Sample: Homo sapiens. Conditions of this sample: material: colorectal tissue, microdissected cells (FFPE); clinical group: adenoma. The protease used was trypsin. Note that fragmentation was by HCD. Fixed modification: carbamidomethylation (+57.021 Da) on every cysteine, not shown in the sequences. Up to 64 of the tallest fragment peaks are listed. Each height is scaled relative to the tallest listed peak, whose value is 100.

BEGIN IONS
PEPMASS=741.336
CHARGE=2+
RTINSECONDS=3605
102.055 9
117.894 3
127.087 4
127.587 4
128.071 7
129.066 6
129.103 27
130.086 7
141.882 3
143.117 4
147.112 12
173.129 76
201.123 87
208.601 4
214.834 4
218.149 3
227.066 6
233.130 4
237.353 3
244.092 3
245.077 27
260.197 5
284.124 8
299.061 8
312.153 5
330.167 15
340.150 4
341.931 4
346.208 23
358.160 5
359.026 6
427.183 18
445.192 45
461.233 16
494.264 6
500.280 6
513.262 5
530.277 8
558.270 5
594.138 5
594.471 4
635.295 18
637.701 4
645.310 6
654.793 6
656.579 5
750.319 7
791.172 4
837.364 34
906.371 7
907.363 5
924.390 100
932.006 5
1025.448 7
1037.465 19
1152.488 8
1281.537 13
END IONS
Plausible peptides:
  SLEDISSDSSN[Deamidated]QAK | 95%
Elemental formula: C58H96N16O29 | Matched intensity: 82% | Cleavages seen: 11 of 13 | Source protein: Synaptotagmin-like protein 2 (SYTL2, Q9HCH5) | Position in protein: 511-524 | Order not fixed by the main ion series: S1-L2
Assigned peaks:
* 924.390 = y9
* 201.123 = b2
* 173.129 = a2
* 445.192 = b4
* 837.364 = y8
* 129.103 = y1-H2O
* 245.077 = int(ED)
* 346.208 = y3
* 1037.465 = y10
* 635.295 = y6
* 427.183 = b4-H2O
* 461.233 = y4
* 330.167 = b3
* 1281.537 = y12
* 147.112 = y1
* 102.055 = immonium E
* 530.277 = a5
* 1152.488 = y11
* 130.086 = y1-NH3
* 750.319 = y7
* 906.371 = y9-H2O
* 227.066 = int(ED-H2O)
* 645.310 = b6
* 558.270 = b5
* 358.160 = int(LED)
* 312.153 = b3-H2O
* 907.363 = y9-NH3
* 340.150 = int(LED-H2O)
* 244.092 = int(N[Deamidated]Q)
* 218.149 = y2